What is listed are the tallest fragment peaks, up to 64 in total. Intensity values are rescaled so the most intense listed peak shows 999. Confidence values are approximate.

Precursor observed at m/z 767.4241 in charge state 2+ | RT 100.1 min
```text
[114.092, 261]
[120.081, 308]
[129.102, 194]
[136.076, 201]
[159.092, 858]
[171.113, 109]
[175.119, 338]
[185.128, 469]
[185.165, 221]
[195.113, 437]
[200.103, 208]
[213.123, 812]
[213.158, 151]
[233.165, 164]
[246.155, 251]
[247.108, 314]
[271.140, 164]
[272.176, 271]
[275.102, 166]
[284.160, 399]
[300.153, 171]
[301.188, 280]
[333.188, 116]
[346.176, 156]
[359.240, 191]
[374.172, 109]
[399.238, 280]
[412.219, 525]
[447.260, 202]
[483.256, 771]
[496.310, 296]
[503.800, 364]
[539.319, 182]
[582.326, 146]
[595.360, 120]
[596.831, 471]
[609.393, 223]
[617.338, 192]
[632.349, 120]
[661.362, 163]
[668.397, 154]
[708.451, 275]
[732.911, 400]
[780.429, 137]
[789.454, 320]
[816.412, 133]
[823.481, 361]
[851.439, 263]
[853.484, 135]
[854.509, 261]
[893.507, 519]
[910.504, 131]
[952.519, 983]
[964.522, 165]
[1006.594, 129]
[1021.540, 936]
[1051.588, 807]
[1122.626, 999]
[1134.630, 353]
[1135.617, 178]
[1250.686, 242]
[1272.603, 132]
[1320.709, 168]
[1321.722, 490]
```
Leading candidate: [Acetyl]-VAAQAVEDVLHIAR 0.90
Monoisotopic mass: 1532.8311 Da; Precursor error: +1.7 ppm; Backbone bonds with an ion: 10 of 13; Neutral mass: 1532.834 Da
Fragment ions: 1122.63 y10; 952.52 y8; 213.12 b2; 1051.59 y9; 483.26 b5; 412.22 b4; 1321.72 y12; 185.13 a2; 195.11 b2-H2O; 284.16 b3; 823.48 y7; 175.12 y1; 708.45 y6; 114.09 a1; 246.16 y2; 1250.69 y11; 185.17 VL-CO internal; 200.10 AQ internal; 617.34 y11-NH3++; 359.24 y3; 300.15 AVE internal; 271.14 AAQ internal; 661.36 y12++; 213.16 VL internal; 582.33 b6; 171.11 AV internal

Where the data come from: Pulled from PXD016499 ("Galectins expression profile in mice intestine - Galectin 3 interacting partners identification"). The sample material stems from Mus musculus. Experimental condition: strain: C57BL/6; material: jejunum enterocytes. Proteins were proteolysed with trypsin. Fragmentation by HCD.